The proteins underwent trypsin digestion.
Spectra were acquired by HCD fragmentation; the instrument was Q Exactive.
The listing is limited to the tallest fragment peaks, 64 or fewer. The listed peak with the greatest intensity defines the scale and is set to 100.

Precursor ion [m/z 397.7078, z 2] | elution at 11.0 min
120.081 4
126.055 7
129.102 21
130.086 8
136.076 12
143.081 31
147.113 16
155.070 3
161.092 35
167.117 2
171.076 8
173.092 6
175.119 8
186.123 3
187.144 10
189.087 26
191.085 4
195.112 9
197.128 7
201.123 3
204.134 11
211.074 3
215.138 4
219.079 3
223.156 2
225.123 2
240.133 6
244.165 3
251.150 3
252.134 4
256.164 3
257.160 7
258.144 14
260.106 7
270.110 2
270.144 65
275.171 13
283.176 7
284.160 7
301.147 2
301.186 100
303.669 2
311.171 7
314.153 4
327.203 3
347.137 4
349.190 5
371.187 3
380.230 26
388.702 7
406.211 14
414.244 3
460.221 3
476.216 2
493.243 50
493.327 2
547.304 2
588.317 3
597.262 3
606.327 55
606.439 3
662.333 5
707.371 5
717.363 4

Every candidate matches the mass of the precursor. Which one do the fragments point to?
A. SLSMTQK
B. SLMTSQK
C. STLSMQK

Best fit: C
Series b and y, matched ions: 4 for A, 4 for B and 8 for C.

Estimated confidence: 99%
Assigned peaks: 606.327 [y5], 493.243 [y4], 161.092 [a2], 189.087 [b2], 129.102 [y1-H2O], 147.113 [y1], 258.144 [y2-NH3], 406.211 [y3], 275.171 [y2], 171.076 [b2-H2O], 130.086 [y1-NH3], 257.160 [y2-H2O], 284.160 [b3-H2O], 388.702 [precursor-H2O 2+], 707.371 [y6], 347.137 [internal SMQ], 460.221 [internal LSMQ], 588.317 [y5-H2O], 303.669 [y5 2+], 476.216 [y4-NH3]